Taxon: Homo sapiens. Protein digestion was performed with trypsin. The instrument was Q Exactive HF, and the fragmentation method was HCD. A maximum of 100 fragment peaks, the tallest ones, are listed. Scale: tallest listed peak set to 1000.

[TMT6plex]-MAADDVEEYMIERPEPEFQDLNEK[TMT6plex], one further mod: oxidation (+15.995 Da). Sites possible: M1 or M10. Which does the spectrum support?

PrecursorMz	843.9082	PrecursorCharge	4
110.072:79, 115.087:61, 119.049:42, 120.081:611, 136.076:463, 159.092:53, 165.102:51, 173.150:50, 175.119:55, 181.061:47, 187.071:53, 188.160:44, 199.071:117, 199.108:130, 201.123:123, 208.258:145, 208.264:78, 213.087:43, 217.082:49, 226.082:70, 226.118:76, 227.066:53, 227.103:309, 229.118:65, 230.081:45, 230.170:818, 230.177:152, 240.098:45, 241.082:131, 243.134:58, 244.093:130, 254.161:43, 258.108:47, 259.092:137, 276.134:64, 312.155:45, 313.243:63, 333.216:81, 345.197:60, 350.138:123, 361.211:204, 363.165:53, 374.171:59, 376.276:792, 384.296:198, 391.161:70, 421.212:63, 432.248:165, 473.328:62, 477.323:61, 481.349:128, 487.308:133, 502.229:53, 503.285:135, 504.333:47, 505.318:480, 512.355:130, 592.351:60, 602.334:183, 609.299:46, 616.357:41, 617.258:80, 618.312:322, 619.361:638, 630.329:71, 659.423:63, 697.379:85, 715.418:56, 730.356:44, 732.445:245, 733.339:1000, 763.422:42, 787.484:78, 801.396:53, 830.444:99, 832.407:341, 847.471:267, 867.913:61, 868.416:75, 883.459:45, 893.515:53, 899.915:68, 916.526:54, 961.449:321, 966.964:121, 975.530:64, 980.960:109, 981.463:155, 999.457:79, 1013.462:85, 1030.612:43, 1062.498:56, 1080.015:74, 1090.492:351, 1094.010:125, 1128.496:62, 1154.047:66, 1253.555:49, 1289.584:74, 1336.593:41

M10, not M1, is consistent with b5 at 733.339, b6 at 832.407 and b8 at 1090.492. The location is M10: [TMT6plex]-MAADDVEEYM[Oxidation]IERPEPEFQDLNEK[TMT6plex].

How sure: high
Peaks accounted for: y1 at 376.28, y2 at 505.32, y3 at 619.36, y4 at 732.45, y5 at 847.47, y6 at 975.53, b1 at 361.21, b2 at 432.25, b3 at 503.29, b4 at 618.31, b5 at 733.34, b6 at 832.41, b7 at 961.45, b8 at 1090.49, b9 at 1253.56, b13^2 at 899.92, y2-H2O at 487.31, y3-NH3 at 602.33, y4-NH3 at 715.42, y5-NH3 at 830.44, b10-CH4SO at 1336.59, a1 at 333.22, a8 at 1062.50, internal-AD at 187.07, internal-PE-CO at 199.11, internal-VE-CO at 201.12, internal-PE at 227.10, internal-VE at 229.12, internal-EE-H2O at 241.08, internal-IE at 243.13, internal-QD at 244.09, internal-RP at 254.16, internal-AAD at 258.11, internal-EE at 259.09, internal-FQ at 276.13, internal-PEF at 374.17, internal-FQD at 391.16, internal-PEFQ at 502.23, internal-PEFQD at 617.26, immonium F at 120.08, immonium Y at 136.08, cleaved tag at 230.17